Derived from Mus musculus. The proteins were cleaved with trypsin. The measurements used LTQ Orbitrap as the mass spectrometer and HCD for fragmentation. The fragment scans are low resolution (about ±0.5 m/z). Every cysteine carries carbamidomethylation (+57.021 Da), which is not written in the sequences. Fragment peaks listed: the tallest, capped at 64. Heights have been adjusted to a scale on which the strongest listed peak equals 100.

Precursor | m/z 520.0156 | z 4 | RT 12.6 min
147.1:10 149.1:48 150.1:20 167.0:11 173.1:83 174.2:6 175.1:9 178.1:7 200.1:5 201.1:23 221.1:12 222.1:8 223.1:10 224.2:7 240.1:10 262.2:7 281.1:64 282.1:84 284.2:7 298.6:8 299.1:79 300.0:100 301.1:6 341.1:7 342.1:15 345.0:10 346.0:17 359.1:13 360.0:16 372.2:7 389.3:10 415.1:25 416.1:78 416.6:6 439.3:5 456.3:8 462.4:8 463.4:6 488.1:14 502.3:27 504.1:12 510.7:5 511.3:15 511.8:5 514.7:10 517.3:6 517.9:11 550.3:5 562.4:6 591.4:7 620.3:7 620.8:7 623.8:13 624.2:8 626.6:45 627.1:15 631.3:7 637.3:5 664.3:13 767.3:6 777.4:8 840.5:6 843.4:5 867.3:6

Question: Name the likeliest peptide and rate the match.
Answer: {"TVSGTQKEPDEKLNSTSQK": 0.99}

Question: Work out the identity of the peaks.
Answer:
y1: 147.1
y5: 550.3
y6: 664.3
y7: 777.4
y7++: 389.3
y9++: 517.9
y11++: 623.8
y17+++: 626.6
b2: 201.1
b4: 345.0
a2: 173.1
b8++ or y11+++: 416.1

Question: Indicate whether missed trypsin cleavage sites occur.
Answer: Total missed: 2 (after K7 and K12).

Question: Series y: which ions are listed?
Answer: y1, y5, y6, y7, y9, y11 and y17.

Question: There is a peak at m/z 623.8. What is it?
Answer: m/z: 623.8 | Ion: y11++ | Description: the last 11 residues (PDEKLNSTSQK), charge 2+